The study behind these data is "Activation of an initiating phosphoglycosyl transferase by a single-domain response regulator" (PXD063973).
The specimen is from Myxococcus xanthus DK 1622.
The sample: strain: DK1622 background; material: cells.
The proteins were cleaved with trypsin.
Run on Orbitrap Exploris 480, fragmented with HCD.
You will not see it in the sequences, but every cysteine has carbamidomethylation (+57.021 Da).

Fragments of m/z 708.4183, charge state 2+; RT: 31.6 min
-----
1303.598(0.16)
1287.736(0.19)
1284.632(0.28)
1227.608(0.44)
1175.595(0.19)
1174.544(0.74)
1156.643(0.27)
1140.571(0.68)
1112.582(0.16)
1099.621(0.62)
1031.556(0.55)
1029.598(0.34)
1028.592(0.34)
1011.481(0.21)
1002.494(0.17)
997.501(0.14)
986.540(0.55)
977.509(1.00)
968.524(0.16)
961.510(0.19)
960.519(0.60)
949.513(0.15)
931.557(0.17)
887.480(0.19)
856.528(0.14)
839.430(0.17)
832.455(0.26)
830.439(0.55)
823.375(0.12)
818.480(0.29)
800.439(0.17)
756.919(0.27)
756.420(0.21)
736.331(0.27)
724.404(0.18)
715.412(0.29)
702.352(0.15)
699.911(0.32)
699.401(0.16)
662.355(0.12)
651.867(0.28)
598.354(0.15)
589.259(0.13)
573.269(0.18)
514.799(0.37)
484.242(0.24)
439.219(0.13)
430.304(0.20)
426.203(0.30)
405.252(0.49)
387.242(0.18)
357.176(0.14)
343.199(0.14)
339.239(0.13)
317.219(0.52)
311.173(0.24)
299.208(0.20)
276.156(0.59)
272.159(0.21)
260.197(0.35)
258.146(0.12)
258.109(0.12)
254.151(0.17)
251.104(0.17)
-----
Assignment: KLNEIAMSVIGKI (0.99)
Chemical formula: C63H114N16O18S; Calculated monoisotopic mass: 1414.8218 Da; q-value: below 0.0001; Observed mass: 1414.822 Da; Order not shown by the fragments: L2-E4, A6-M7, S8-V9, K12-I13
Peak assignments: 260.197 [y2]; 299.208 [y3-H2O]; 317.219 [y3]; 357.176 [internal LNE]; 430.304 [y4]; 598.354 [b5]; 699.911 [prec-NH3++]; 800.439 [b7]; 818.480 [y8]; 931.557 [y9]; 968.524 [b9-H2O]; 986.540 [b9]; 1099.621 [b10]; 1156.643 [b11]; 1287.736 [y12]
Probably co-isolated: LGTIAGAAVLDGVMK/2 at m/z 708.40, with 272.159 [b3]; 662.355 [y6]; 960.519 [y10]; 1031.556 [y11]